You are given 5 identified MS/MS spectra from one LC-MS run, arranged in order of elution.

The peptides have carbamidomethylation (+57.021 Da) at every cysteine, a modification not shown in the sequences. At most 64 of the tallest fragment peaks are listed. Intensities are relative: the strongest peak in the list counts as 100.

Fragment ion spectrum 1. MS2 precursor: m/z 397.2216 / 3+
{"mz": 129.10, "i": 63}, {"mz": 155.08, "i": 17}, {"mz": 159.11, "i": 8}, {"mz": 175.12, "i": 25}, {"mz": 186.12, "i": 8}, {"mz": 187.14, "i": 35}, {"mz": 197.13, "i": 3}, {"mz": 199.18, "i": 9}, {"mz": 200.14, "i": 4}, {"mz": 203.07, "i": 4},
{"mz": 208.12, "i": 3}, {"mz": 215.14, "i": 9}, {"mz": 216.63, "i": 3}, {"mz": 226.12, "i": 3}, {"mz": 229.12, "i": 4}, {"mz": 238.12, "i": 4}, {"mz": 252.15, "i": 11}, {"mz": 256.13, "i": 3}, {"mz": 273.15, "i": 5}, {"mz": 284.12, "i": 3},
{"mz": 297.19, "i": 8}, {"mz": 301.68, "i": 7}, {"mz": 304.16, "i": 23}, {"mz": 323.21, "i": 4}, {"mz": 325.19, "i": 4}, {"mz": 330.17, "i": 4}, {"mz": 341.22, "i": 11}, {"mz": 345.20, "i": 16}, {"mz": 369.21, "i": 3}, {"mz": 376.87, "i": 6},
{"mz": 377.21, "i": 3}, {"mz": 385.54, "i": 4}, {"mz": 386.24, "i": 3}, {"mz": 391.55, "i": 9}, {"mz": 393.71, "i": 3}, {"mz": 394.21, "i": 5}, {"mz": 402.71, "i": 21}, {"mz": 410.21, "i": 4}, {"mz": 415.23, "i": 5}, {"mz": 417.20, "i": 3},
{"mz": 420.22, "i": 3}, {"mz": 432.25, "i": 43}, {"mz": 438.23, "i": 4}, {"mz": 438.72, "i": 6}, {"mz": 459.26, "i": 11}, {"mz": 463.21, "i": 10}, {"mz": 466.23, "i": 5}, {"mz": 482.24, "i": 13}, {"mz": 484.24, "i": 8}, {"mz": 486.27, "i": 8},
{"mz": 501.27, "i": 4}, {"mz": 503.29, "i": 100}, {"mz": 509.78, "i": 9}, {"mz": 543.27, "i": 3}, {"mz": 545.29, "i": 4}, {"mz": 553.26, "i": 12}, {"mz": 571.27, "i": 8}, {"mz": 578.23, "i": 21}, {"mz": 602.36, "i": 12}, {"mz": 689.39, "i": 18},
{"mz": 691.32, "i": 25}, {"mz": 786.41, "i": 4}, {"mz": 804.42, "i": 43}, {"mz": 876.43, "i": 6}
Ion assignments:
y1+ +R	175.12
y2+ +E	304.16
y3+ +K	432.25
y3++	216.63
y4+ +A	503.29
y4++	252.15
y5+ +V	602.36
y5++	301.68
y6+ +S	689.39
y6++	345.20
y7+ +D	804.42
y7++	402.71
y8++ +L	459.26
y9++ +T	509.78
b2+ +(carb)-KT	273.15
b3+ +L	386.24
b4+ +D	501.27
y3-NH3+	415.23
y3-NH3++	208.12
y4-NH3+	486.27
y7-H2O+	786.41
y7-H2O++	393.71
b2-NH3+	256.13
b3-NH3+	369.21
b4-NH3+	484.24
b5-NH3+	571.27
prec-NH3+++	391.55
internal TL-CO	187.14
internal TL-H2O	197.13
internal AK	200.14
internal DS	203.07
internal TL	215.14
internal LD	229.12
internal TLD	330.17
internal TLDS	417.20
Assignment: (carb)-KTLDSVAKER, 99%
Calculated monoisotopic mass: 1188.6463 Da
Intensity explained: 63%

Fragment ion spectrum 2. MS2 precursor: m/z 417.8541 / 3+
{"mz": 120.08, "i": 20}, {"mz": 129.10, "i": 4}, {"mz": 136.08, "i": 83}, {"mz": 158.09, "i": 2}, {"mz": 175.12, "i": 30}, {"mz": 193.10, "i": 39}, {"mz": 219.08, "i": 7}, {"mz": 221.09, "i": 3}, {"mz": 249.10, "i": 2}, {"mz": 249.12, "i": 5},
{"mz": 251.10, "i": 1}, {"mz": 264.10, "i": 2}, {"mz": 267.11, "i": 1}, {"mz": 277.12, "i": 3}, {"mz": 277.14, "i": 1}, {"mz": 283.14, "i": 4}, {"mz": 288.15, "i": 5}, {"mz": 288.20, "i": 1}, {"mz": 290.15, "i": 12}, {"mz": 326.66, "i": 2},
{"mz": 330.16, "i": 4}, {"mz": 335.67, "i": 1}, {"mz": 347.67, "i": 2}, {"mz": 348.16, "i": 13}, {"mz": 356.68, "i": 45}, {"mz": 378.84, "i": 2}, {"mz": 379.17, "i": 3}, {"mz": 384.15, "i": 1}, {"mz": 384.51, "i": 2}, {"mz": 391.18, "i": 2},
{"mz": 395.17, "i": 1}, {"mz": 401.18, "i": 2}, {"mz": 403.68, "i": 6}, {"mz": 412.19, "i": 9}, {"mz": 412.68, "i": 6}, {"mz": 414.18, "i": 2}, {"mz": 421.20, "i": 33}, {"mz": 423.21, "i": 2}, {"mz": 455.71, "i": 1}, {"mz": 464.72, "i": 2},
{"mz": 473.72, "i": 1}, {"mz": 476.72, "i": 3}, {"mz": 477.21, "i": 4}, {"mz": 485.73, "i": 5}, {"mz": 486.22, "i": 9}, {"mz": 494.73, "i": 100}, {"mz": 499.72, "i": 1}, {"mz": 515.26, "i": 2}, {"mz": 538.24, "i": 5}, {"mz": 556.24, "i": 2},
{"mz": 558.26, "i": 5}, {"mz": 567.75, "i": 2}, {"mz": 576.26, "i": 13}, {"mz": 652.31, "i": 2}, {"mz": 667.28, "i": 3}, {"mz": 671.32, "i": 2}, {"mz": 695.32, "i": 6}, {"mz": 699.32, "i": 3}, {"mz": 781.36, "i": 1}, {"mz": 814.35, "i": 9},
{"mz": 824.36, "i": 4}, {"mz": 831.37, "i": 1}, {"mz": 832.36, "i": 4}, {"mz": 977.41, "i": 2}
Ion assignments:
y1+ +R	175.12
y2+ +D	290.15
y4++ +RE	288.15
y5++ +H	356.68
y6++ +E	421.20
y7++ +F	494.73
y7+++	330.16
y8++ +Y	576.26
y8+++	384.51
b2+ +(carb)-GY	264.10
y1-NH3+	158.09
y3-H2O+	401.18
y4-NH3+	558.26
y5-NH3+	695.32
y5-H2O++	347.67
y5-NH3++	348.16
y6-NH3+	824.36
y6-H2O++	412.19
y6-NH3++	412.68
y7-H2O++	485.73
y7-NH3++	486.22
y8-NH3++	567.75
internal EH-H2O	249.10
internal FE-CO	249.12
internal EH	267.11
internal FE	277.12
internal FEH	414.18
internal EHR	423.21
internal HRED	538.24
imm F	120.08
imm Y	136.08
Assignment: (carb)-GYFEHREDR, 99%
Calculated monoisotopic mass: 1250.5428 Da
Intensity explained: 78%

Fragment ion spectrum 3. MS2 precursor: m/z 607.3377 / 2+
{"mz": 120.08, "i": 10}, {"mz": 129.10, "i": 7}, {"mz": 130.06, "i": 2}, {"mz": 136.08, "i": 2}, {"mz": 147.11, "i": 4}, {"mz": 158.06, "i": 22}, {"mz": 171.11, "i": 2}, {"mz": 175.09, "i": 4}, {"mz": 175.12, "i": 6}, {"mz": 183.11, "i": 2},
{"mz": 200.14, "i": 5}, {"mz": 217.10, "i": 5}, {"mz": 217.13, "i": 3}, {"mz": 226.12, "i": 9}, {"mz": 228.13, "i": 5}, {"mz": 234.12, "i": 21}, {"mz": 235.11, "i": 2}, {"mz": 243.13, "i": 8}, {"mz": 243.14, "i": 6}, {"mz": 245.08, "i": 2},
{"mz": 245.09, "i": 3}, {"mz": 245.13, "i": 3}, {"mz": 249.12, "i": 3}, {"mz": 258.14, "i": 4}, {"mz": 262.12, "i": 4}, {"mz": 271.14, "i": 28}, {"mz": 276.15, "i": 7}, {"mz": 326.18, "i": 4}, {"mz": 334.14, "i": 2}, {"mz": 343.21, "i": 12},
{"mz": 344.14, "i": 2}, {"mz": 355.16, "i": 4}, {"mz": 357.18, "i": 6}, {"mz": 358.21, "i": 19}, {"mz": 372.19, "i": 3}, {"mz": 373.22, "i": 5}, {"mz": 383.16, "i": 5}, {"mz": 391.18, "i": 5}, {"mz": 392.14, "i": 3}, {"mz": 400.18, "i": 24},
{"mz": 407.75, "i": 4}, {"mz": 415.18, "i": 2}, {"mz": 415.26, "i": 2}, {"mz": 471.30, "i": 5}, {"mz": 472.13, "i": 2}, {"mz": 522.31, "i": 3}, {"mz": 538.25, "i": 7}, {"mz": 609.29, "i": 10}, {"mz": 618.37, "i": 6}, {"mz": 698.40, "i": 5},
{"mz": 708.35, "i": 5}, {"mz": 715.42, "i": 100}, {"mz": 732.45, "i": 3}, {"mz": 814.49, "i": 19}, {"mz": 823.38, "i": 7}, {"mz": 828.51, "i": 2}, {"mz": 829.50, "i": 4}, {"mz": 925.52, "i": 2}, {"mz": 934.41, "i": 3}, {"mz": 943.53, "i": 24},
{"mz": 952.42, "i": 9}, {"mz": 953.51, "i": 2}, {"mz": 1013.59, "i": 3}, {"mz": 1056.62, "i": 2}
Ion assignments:
y1+ +R	175.12
y3+ +PA	343.21
y4+ +K	471.30
y5+ +F	618.37
y6+ +P	715.42
y6++	358.21
y7+ +V	814.49
y7++	407.75
y8+ +E	943.53
y9+ +I	1056.62
b1+ +(carb)-N	158.06
b2+ +I	271.14
b3+ +E	400.18
y3-NH3+	326.18
y6-NH3+	698.40
y8-H2O+	925.52
b3-NH3+	383.16
a2+	243.14
a3+	372.19
internal PF-CO	217.13
internal IE	243.13
internal PF	245.13
internal PFK	373.22
imm F	120.08
Assignment: (carb)-NIEVPFKPAR, 99%
Calculated monoisotopic mass: 1212.6615 Da
Intensity explained: 65%

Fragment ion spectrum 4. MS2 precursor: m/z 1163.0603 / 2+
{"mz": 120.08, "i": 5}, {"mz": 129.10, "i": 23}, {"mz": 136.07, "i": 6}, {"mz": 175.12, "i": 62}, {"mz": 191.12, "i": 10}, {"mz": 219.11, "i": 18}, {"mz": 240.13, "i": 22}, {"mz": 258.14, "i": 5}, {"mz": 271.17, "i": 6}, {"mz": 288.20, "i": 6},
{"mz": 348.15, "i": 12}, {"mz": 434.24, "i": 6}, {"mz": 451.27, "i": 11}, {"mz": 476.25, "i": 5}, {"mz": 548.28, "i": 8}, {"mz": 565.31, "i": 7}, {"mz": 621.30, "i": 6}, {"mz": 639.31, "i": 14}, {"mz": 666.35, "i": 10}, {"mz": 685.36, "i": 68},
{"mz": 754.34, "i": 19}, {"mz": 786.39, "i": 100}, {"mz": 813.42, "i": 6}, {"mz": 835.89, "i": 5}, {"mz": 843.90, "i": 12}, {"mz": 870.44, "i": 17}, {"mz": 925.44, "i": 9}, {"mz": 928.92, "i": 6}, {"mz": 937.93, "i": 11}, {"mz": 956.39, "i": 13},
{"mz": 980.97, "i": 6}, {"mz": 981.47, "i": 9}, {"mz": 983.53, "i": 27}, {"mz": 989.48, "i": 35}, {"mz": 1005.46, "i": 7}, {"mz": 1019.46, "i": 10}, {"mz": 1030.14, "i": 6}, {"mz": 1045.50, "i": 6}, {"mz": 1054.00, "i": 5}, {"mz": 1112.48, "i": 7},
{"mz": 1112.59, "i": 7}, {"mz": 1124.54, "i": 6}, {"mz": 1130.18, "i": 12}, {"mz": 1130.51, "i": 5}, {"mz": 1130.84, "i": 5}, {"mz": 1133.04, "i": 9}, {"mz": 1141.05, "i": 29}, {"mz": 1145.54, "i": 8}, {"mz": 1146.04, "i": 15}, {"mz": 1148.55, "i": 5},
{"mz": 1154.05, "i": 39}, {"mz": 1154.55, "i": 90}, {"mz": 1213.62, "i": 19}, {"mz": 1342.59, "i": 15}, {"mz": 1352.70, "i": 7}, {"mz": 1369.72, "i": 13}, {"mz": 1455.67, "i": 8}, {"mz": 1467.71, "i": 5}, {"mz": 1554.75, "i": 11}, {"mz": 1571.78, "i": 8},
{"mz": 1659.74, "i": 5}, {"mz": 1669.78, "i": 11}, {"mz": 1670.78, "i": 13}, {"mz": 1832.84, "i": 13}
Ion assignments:
y1+ +R	175.12
y2+ +I	288.20
y3+ +Y	451.27
y4+ +N	565.31
y5+ +T	666.35
y6+ +F	813.42
y7+ +G	870.44
y8+ +L	983.53
y10+ +TE	1213.62
y11+ +R	1369.72
y11++	685.36
y13+ +SD	1571.78
y13++	786.39
y14++ +D	843.90
y15++ +Y	925.44
y16++ +K	989.48
y17++ +E	1054.00
b2+ +FA	219.11
b3+ +E	348.15
b4+ +K	476.25
b5+ +Y	639.31
b6+ +D	754.34
b8+ +SD	956.39
b11+ +RTE	1342.59
b12+ +L	1455.67
b16++	937.93
b17++ +Y	1019.46
y2-NH3+	271.17
y3-NH3+	434.24
y4-NH3+	548.28
y11-NH3+	1352.70
y12-NH3+	1467.71
y13-NH3+	1554.75
y14-NH3+	1669.78
y15-NH3+	1832.84
y16-NH3++	980.97
y17-NH3++	1045.50
b5-H2O+	621.30
b16-H2O++	928.92
a2+	191.12
prec-H2O++	1154.05
prec-NH3++	1154.55
internal EK-H2O	240.13
internal EK	258.14
imm F	120.08
imm Y	136.07
y16-NH3++ isotope	981.47
y14-NH3+ isotope	1670.78
Assignment: FAEKYDSDRTELGFTNYIR, 99%
Calculated monoisotopic mass: 2324.1073 Da
Intensity explained: 84%

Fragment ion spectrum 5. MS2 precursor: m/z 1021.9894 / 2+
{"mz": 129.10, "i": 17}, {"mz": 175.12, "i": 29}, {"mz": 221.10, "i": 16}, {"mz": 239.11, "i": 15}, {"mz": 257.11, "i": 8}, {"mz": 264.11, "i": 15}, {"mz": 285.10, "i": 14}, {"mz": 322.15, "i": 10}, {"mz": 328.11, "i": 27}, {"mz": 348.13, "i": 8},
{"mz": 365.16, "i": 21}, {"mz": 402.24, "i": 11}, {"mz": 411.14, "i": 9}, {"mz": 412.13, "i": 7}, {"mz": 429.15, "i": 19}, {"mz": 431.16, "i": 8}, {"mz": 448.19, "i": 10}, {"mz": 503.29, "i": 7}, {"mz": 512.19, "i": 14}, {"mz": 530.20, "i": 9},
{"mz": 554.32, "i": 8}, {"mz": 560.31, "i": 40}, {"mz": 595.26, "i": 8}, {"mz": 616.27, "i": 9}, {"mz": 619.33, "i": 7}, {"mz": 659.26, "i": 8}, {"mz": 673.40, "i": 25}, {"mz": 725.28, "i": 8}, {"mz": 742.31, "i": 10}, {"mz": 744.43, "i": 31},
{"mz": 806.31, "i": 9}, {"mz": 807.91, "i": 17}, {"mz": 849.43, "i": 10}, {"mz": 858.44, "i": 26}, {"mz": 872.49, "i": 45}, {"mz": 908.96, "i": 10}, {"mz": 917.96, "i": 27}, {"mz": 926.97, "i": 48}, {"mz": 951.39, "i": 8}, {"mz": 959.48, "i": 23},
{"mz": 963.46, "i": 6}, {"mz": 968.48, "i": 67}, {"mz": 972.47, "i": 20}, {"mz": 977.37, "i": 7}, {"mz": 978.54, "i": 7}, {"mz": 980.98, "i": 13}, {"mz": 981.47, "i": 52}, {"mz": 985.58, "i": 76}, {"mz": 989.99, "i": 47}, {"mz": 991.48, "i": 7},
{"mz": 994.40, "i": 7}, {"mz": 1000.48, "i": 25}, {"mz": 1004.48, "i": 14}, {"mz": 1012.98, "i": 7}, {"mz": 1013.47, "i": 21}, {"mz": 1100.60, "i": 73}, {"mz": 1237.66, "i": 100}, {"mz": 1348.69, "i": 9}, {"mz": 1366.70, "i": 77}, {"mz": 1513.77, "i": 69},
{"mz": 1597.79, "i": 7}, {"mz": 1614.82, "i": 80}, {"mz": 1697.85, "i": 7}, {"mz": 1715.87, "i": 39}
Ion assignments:
y1+ +R	175.12
y3+ +QV	402.24
y4+ +T	503.29
y5+ +G	560.31
y6+ +L	673.40
y7+ +A	744.43
y8+ +Q	872.49
y9+ +I	985.58
y10+ +D	1100.60
y11+ +H	1237.66
y11++	619.33
y12+ +E	1366.70
y13+ +F	1513.77
y14+ +T	1614.82
y14++	807.91
y15+ +T	1715.87
y15++	858.44
y16++ +H	926.97
b2+ +(carb)-M(ox)H	328.11
b3+ +T	429.15
b4+ +T	530.20
b6+ +FE	806.31
y12-H2O+	1348.69
y14-NH3+	1597.79
y15-H2O+	1697.85
y15-H2O++	849.43
y16-H2O++	917.96
b2-CH4SO+	264.11
b3-CH4SO+	365.16
b3-H2O+	411.14
b4-H2O+	512.19
b5-H2O+	659.26
b6-CH4SO+	742.31
b8-CH4SO+	994.40
prec-CH4SO++	989.99
prec-H2O++	1012.98
prec-NH3++	1013.47
internal HT-H2O	221.10
internal HT	239.11
Assignment: (carb)-M(ox)HTTFEHDIQALGTQVR, 99%
Calculated monoisotopic mass: 2041.9640 Da
Intensity explained: 75%

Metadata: Sample organism: Homo sapiens. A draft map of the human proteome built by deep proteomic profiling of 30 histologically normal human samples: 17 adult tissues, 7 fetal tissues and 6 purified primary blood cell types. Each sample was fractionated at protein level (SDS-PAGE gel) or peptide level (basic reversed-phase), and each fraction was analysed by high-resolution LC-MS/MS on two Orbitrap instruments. Sample conditions: clinical group: histologically normal; time: fetal; material: testis; extract: basic reversed-phase peptide fractionation; method: basic reversed-phase fractionation, LTQ Orbitrap Elite; fraction: 08. Protein digestion was performed with trypsin. The technique used to fragment the peptides was HCD.